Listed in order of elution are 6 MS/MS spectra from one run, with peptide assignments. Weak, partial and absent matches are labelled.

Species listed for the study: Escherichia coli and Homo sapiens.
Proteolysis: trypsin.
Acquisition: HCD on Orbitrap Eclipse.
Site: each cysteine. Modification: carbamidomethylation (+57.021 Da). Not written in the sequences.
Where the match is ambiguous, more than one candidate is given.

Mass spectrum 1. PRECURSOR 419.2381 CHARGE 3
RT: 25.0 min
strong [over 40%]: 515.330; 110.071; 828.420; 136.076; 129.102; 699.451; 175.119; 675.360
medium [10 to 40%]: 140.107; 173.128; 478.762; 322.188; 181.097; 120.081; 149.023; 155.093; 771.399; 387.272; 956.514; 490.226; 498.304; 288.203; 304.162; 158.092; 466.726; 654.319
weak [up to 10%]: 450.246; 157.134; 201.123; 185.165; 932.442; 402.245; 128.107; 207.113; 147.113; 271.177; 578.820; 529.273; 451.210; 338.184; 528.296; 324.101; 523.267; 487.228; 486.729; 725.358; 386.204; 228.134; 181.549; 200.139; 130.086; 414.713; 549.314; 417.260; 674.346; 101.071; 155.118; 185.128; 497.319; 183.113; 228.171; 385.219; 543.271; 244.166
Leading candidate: VTVKGPK[Propionyl]GEER
ID confidence: fairly confident
Elemental formula: C54H94N16O18; Share of listed intensity explained: 26%; Backbone bonds with an ion: 9 of 10; Source protein: Filamin-A (FLNA, P21333); Taxon: Homo sapiens; Order not shown by the fragments: G8-E9
Assigned peaks: y1 175.12; y2 304.16; y4 490.23; y5 674.35; y6 771.40; y6(2+) 386.20; y7 828.42; y7(2+) 414.71; y8 956.51; y8(2+) 478.76; y9(2+) 528.30; y10(2+) 578.82; b2 201.12; y1-NH3 158.09; b2-H2O 183.11; a2 173.13

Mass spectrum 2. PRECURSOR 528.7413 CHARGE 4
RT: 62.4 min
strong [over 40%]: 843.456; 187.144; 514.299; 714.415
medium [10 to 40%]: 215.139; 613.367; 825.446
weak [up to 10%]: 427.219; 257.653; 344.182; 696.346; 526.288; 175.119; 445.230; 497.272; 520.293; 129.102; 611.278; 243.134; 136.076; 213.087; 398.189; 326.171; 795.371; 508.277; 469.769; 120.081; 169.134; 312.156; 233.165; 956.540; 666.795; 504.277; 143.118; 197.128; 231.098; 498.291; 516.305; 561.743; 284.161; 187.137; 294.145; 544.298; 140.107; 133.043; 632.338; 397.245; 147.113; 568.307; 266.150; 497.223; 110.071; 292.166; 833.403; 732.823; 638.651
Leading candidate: YKPVCN[Deamidated]QVECHPYFNR
ID confidence: leaning
Also possible: YKPVCNQ[Deamidated]VECHPYFNR [doubtful]
Source protein: Aldo-keto reductase family 1 member C3 (AKR1C3, P42330); Taxon: Homo sapiens
Assigned peaks (first sequence): y1 175.12; y5 696.35; y6 833.40; y7(2+) 497.22; y8(2+) 561.74; y9(2+) 611.28; y11(2+) 732.82; b2 292.17; y10-NH3(2+) 666.80; imm H 110.07; imm F 120.08; imm C(cam) 133.04; imm Y 136.08

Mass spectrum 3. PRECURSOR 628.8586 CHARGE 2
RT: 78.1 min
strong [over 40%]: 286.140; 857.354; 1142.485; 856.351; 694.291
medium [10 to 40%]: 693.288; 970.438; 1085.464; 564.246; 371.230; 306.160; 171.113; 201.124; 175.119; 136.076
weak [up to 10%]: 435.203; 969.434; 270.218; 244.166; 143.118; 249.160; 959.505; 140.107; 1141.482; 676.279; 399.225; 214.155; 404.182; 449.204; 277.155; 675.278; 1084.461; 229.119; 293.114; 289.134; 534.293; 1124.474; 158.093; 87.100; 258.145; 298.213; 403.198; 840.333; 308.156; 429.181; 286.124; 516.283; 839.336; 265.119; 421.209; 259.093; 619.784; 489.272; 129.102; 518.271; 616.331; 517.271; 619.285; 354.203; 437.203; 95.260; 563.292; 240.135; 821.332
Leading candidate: none found

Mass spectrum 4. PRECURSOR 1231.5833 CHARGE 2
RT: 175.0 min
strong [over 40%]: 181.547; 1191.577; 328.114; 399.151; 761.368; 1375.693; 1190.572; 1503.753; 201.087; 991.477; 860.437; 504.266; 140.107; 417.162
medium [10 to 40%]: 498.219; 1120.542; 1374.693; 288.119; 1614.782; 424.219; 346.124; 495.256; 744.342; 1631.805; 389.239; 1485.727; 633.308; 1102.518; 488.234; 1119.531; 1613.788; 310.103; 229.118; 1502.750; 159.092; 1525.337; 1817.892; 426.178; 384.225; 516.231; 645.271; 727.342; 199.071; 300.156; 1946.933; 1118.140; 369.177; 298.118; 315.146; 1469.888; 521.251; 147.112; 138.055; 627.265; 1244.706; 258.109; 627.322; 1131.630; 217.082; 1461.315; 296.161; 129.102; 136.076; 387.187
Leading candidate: ESEAVEWQQK[Propionyl]AQMVQEDLEK at M+1
ID confidence: leaning
Assigned peaks: y1 147.11; y3 389.24; y4 504.27; y5 633.31; y6 761.37; y7 860.44; y8 991.48; y9 1119.53; y10 1190.57; y11 1374.69; y12 1502.75; b2 217.08; b3 346.12; b4 417.16; b5 516.23; b6 645.27; y1-H2O 129.10; y6-NH3 744.34; y12-NH3 1485.73; y13-NH3 1613.79; b2-H2O 199.07; b3-H2O 328.11; b4-H2O 399.15; b5-H2O 498.22; b6-H2O 627.27; a5 488.23; internal-EA 201.09; internal-VE 229.12; internal-QE 258.11; internal-SEA 288.12; internal-EAV 300.16; internal-WQ 315.15; internal-QK[Propionyl]A 384.23; internal-SEAV 387.19; internal-WQQK[Propionyl] 627.32; imm W 159.09; y9+i 1120.54; y10+i 1191.58; y11+i 1375.69; y12+i 1503.75; y13-NH3+i 1614.78

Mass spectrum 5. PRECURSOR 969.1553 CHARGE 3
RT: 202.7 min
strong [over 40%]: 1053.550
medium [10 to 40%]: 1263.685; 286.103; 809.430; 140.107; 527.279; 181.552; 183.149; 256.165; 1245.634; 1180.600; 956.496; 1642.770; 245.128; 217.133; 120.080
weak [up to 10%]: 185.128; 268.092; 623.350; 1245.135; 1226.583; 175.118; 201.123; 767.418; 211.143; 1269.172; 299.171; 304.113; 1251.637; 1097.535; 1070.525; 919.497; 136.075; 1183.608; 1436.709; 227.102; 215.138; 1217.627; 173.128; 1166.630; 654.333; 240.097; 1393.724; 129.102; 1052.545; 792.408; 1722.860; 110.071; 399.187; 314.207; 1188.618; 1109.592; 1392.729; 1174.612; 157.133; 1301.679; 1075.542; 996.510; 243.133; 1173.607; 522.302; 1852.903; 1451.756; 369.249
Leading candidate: DSTLGGK[Propionyl]AFHITNDEPIPFWTFLSR
ID confidence: fairly confident
Elemental formula: C135H197N33O39; Share of listed intensity explained: 69%; Backbone bonds with an ion: 13 of 24; Source protein: Sterol-4-alpha-carboxylate 3-dehydrogenase, decarboxylating (NSDHL, Q15738); Taxon: Homo sapiens; Order not shown by the fragments: D1-T3, G5-H10, T12-D14, F22-S24
Assigned peaks: y1 175.12; y4 522.30; y5 623.35; y6 809.43; y7 956.50; y8 1053.55; y8(2+) 527.28; y9 1166.63; y10 1263.69; y11 1392.73; y14 1722.86; y21(2+) 1245.14; y22(2+) 1301.68; b3 304.11; b10 1070.53; b11 1183.61; b15 1642.77; b17 1852.90; y6-NH3 792.41; b3-H2O 286.10; b4-H2O 399.19; internal-LS-CO 173.13; internal-PI-CO 183.15; internal-LS 201.12; internal-PI 211.14; internal-TL 215.14; internal-PF-CO 217.13; internal-EP 227.10; internal-PF 245.13; internal-K[Propionyl]A 256.17; internal-GGK[Propionyl] 299.17; imm H 110.07; imm F 120.08; y21(2+)+i 1245.63; y11+i 1393.72

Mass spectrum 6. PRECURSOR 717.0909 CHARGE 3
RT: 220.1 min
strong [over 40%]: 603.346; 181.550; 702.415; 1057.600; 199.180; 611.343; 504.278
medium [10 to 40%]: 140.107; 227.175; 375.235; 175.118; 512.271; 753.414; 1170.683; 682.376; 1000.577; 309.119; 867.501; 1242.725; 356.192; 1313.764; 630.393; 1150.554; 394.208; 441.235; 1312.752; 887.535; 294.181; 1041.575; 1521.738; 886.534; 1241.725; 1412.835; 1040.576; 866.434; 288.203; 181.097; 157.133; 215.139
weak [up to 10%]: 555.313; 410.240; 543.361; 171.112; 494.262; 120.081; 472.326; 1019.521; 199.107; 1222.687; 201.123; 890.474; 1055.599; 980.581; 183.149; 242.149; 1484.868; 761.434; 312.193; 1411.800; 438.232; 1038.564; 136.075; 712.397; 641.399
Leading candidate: ILPTLEAVAALGNK[Propionyl]VVESLR
ID confidence: fairly confident
Elemental formula: C97H169N25O29; Share of listed intensity explained: 63%; Backbone bonds with an ion: 13 of 19; Source protein: Interleukin enhancer-binding factor 2 (ILF2, Q12905); Taxon: Homo sapiens; Order not shown by the fragments: P3-V8
Assigned peaks: y1 175.12; y2 288.20; y3 375.24; y4 504.28; y5 603.35; y6 702.42; y7 886.53; y8 1000.58; y9 1057.60; y10 1170.68; y11 1241.73; y12 1312.75; b2 227.18; y9-NH3 1040.58; a2 199.18; internal-AV 171.11; internal-PT-H2O 181.10; internal-PT 199.11; internal-SL 201.12; internal-TL 215.14; internal-AVA 242.15; internal-LPT-H2O 294.18; internal-LPT 312.19; internal-GNK[Propionyl] 356.19; internal-PTLE 441.24; internal-PTLEA 512.27; internal-PTLEAV 611.34; y7+i 887.54; y9-NH3+i 1041.58; y11+i 1242.73; y12+i 1313.76